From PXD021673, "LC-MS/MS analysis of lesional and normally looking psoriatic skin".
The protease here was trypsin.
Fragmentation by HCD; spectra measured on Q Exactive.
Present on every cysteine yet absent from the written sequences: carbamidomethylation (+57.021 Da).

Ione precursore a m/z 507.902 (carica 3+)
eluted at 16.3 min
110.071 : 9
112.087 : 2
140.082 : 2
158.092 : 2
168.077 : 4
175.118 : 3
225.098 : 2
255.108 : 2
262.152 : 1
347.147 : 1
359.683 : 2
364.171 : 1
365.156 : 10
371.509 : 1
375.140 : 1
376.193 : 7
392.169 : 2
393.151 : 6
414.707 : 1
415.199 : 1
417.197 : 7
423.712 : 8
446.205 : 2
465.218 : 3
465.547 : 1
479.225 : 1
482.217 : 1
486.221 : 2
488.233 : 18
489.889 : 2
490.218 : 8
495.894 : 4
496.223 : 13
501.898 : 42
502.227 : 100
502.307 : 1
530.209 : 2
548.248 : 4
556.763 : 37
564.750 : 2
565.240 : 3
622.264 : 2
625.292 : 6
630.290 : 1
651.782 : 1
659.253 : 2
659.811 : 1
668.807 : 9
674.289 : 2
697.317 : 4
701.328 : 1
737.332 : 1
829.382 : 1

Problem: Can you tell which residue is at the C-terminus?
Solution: Arginine (R).

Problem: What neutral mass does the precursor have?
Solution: Neutral mass = 3 × (m/z − 1.00728) = 1520.684 Da.

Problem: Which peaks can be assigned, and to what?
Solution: 175.12 [y1 +R], 262.15 [y2 +S], 376.19 [y3 +N], 359.68 [y6(2+) +ARD], 423.71 [y7(2+) +Q], 488.23 [y8(2+) +E], 556.76 [y9(2+) +H], 625.29 [y10(2+) +H], 417.20 [y10(3+)], 668.81 [y11(2+) +S], 446.21 [y11(3+)], 697.32 [y12(2+) +G], 465.22 [y12(3+)], 674.29 [b12(2+)], 630.29 [y5-NH3], 701.33 [y6-NH3], 829.38 [y7-NH3], 414.71 [y7-H2O(2+)], 415.20 [y7-NH3(2+)], 479.23 [y8-H2O(2+)], 548.25 [y9-NH3(2+)], 168.08 [b2-H2O], 255.11 [b3-H2O], 392.17 [b4-H2O], 393.15 [b4-NH3], 530.21 [b5-NH3], 659.25 [b6-NH3], 564.75 [b10-H2O(2+)], 565.24 [b10-NH3(2+)], 622.26 [b11-NH3(2+)], 158.09 [a2], 501.90 [parent-H2O(3+)], 502.23 [parent-NH3(3+)], 225.10 [internal SH], 110.07 [imm(H)], 112.09 [imm(R-NH3)]

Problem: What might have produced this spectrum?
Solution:
- QGSHHEQARDNSR (very strong)